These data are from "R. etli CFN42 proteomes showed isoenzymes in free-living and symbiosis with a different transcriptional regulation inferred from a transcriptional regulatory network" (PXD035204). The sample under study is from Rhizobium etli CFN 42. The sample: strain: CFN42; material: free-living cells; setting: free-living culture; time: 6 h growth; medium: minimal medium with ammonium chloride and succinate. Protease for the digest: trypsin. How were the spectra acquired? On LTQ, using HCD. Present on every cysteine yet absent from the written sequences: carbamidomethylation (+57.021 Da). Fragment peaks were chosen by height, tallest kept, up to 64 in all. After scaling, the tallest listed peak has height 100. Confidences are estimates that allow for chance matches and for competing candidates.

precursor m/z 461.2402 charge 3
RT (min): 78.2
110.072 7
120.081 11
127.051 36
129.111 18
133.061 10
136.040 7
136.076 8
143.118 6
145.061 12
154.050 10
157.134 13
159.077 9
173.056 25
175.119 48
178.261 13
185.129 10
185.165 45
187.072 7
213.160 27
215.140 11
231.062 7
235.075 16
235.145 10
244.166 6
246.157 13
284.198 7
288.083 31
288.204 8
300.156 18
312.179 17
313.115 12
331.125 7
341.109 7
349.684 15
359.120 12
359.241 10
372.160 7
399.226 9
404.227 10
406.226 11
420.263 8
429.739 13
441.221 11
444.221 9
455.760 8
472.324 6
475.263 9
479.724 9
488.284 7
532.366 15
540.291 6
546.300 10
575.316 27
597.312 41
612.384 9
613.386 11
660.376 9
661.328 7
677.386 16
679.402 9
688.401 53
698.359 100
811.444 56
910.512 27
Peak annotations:
* 175.119 = y1
* 312.179 = y2
* 441.221 = y3
* 540.291 = y4
* 597.312 = y5
* 698.359 = y6
* 349.684 = y6^2
* 811.444 = y7
* 406.226 = y7^2
* 910.512 = y8
* 455.760 = y8^2
* 173.056 = b2
* 288.083 = b3
* 359.120 = b4
* 341.109 = b4-18
* 145.061 = a2
* 331.125 = a4
* 157.134 = internal AI-28
* 159.077 = internal TG
* 185.129 = internal AI
* 185.165 = internal IV-28
* 187.072 = internal DA
* 213.160 = internal IV
* 215.140 = internal IT
* 231.062 = internal DD
* 284.198 = internal AIV
* 300.156 = internal DAI
* 399.226 = internal DAIV
* 110.072 = immonium H
Plausible peptides:
- GDDAIVITGVEHR [high]
Modified residues: none
Molecular formula: C58H96N18O21
Intensity explained: 58%
Bonds covered: 11 of 12
Residues the ladder does not order: G1-D2